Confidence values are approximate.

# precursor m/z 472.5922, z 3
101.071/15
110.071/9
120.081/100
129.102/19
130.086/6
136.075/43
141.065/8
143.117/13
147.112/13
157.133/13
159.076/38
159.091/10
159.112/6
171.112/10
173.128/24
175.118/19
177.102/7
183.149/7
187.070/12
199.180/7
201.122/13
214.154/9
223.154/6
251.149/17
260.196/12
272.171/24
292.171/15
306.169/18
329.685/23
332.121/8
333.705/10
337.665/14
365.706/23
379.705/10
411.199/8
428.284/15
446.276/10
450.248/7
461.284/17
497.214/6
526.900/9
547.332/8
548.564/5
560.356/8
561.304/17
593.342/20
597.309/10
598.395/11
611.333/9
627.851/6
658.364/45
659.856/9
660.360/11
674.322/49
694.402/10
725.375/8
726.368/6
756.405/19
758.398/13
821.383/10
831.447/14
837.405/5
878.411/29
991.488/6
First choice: PM[+15.9949]RPLFPSWLR
Match confidence: 0.90
Formula: C67H102N18O14S; Calculated mass: 1414.7544 Da; Error: +0.3 ppm; Cleavages seen: 4 of 10; Measured neutral mass: 1414.755 Da
Fragment annotation: 175.118 is y1; 658.364 is y5; 329.685 is y5++; 659.856 is y10++; 611.333 is b5; 306.169 is b5++; 758.398 is b6; 379.705 is b6++; 547.332 is b5-CH4SO; 694.402 is b6-CH4SO; 120.081 is immonium F; 159.091 is immonium W; 660.360 is y10++ isotope

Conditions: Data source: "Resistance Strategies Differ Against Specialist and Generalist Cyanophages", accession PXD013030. Conditions of this sample: organism: Synechococcus; treatment: cyanophage infection. Proteins were subjected to digestion with trypsin. Mass spectrometer Q Exactive, fragmentation HCD.